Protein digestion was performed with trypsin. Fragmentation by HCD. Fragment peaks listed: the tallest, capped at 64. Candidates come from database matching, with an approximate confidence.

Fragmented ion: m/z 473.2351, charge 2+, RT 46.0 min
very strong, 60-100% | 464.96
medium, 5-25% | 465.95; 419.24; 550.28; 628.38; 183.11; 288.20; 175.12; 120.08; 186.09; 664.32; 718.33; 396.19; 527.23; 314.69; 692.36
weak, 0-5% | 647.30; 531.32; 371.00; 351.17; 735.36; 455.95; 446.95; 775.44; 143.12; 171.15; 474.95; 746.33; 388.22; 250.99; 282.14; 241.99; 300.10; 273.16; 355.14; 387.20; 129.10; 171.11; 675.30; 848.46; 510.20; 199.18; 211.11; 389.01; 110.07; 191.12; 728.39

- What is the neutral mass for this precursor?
  That works out to 944.456 Da: (m/z − 1.00728) × 2.

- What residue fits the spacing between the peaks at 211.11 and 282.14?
  The peaks are 71.03 apart, matching alanine (A) with residue mass 71.04.

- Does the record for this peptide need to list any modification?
  Yep: cyclisation to pyroglutamate on the N-terminus.

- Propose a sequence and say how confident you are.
  1) [Gln->pyro-Glu]-QVANMMIR, probability 99%

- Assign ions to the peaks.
  175.12  y1
183.11  a2
211.11  b2
282.14  b3
288.20  y2
396.19  b4
419.24  y3
510.20  b5-NH3
527.23  b5
550.28  y4
647.30  y5-NH3
664.32  y5
735.36  y6

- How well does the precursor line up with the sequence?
  Expected m/z 473.2359; deviation -1.6 ppm.

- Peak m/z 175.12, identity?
  Identity of m/z 175.12: y1 - the last residue (R), charge 1+.